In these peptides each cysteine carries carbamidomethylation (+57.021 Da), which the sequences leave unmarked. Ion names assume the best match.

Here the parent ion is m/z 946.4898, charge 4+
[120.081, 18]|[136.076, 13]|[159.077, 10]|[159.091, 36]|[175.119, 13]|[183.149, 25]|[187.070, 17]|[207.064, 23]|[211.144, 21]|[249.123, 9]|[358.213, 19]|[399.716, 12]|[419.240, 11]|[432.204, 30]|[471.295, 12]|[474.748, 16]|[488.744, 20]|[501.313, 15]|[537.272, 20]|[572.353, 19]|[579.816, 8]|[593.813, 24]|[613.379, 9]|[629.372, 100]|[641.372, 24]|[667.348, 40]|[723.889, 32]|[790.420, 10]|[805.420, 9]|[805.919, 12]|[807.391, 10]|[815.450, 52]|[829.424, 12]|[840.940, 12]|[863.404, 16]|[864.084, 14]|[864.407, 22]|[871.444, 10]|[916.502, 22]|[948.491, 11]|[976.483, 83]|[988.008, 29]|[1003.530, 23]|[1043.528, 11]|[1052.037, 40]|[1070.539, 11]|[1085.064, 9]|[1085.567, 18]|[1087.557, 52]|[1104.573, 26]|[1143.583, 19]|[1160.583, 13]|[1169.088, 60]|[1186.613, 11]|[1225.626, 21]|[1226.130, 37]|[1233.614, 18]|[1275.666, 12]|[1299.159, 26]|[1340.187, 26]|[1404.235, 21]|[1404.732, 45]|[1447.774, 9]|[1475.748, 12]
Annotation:
175.12 → y1
501.31 → y4
572.35 → y5
629.37 → y6
815.45 → y7
916.50 → y8
1003.53 → y9
1104.57 → y10
1233.61 → y11
988.01 → y18^2
1052.04 → y19^2
1087.56 → y20^2
1169.09 → y21^2
1225.63 → y22^2
1299.16 → y23^2
1404.24 → y25^2
187.07 → b2
863.40 → b9
432.20 → b9^2
976.48 → b10
488.74 → b10^2
537.27 → b11^2
1186.61 → b12
593.81 → b12^2
667.35 → b13^2
723.89 → b14^2
805.42 → b15^2
840.94 → b16^2
1085.06 → b20^2
1226.13 → b23^2
1275.67 → b24^2
1340.19 → b25^2
399.72 → y7-NH3^2
1043.53 → y19-NH3^2
1160.58 → y21-NH3^2
1475.75 → b28-H2O^2
159.08 → a2
948.49 → a10
183.15 → int. IP-CO
211.14 → int. IP
358.21 → int. PIF
419.24 → int. PHAI
471.30 → int. IPIF
120.08 → F immonium
136.08 → Y immonium
159.09 → W immonium
805.92 → b15^2 M+1
1085.57 → b20^2 M+1
1404.73 → y25^2 M+1
Peptide: GEGEGKPHAIPIFLYAQGFRPNAVETSTWGAVNLR (99%)
Modifications: none
Chemical formula: C172H260N48O49
Theoretical neutral mass: 3781.9329 Da
Mass error: -0.7 ppm
Backbone bonds with an ion: 21 of 34
Species: Brassica napus

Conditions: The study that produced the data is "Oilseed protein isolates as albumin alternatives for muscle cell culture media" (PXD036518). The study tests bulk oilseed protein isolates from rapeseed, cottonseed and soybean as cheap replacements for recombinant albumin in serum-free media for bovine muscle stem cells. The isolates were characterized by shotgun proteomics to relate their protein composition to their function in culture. Protease for the digest: trypsin. Data were collected with HCD fragmentation on Orbitrap Exploris 480.